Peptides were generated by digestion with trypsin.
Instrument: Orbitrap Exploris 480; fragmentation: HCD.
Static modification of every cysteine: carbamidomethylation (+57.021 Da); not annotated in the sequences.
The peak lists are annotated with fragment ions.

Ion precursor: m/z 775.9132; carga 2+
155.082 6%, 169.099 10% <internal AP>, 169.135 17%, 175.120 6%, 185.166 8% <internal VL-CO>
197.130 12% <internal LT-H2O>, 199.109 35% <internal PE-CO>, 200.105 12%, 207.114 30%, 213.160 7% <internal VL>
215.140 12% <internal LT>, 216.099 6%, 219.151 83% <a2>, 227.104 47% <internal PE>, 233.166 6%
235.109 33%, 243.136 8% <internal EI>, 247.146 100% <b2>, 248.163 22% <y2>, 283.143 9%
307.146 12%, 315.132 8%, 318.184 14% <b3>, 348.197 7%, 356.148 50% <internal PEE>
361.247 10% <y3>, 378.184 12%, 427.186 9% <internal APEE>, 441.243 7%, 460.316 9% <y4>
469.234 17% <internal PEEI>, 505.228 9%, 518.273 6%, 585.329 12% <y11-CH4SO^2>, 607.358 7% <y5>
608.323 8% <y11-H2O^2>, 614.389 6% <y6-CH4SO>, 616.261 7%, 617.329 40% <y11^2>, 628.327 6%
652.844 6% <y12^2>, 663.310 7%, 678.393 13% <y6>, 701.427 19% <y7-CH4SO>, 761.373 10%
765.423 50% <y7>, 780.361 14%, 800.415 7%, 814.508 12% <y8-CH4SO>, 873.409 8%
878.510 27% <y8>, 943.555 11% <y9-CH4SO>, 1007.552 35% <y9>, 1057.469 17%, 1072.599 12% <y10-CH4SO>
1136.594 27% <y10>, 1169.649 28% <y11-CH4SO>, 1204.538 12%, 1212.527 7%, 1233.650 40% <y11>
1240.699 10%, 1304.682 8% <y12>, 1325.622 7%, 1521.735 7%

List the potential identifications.
VFAPEEISAM[+15.9949]VLTK (99%)
Probably co-isolated: GAADFTAQVIVLNHPGQISNGYTPVLDCHTAHIACK (5+), giving 200.11 b3 | 307.15 y2 | 315.13 b4 | 378.18 y3 | 628.33 y5 | 800.42 y7 | 1212.53 y10 | 1325.62 y11 | 1521.74 y13